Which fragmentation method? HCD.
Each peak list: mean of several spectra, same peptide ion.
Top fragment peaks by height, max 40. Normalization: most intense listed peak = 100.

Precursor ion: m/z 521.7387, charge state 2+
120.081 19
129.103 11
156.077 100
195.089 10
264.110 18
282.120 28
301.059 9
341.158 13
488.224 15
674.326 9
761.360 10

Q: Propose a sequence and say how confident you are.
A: SGHSSVFGQH (prob. 0.99)

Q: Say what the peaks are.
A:
120.081 → immonium F
156.077 → y1
195.089 → int GH
264.110 → b3-H2O
282.120 → b3
341.158 → y3
488.224 → y4
674.326 → y6
761.360 → y7